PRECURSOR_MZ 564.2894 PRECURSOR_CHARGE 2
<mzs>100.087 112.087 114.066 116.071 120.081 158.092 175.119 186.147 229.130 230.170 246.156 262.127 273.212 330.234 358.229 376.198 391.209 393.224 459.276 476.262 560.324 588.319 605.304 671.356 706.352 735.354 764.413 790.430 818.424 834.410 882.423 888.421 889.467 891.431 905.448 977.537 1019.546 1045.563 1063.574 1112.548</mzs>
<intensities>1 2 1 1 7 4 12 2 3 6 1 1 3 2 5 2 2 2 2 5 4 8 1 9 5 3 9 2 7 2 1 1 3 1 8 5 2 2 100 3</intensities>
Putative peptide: [TMT6plex]-QTEM[Oxidation]FAR, 99%
Monoisotopic mass: 1126.5644 Da
Mass error: -0.1 ppm
Cleavages seen: 6 of 6
Order not shown by the fragments: none
Explained peaks: y1 = 175.119; y2 = 246.156; y3 = 393.224; b1 = 358.229; b2 = 459.276; b3 = 588.319; b4 = 735.354; b5 = 882.423; y1-NH3 = 158.092; y2-NH3 = 229.130; y3-NH3 = 376.198; y4-CH4SO = 476.262; y5-CH4SO = 605.304; y6-CH4SO = 706.352; b4-CH4SO = 671.356; b5-CH4SO = 818.424; b6-CH4SO = 889.467; a1 = 330.234; a3 = 560.324; imm. R-NH3 = 112.087; imm. F = 120.081; intact tag = 230.170

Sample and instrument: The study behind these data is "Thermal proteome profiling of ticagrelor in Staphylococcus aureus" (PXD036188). The material is from Staphylococcus aureus. Recorded for this sample: tmt mix: ticagrelor doses and temperatures (2D thermal proteome profiling). Protease used: trypsin. For these measurements the instrument was Q Exactive.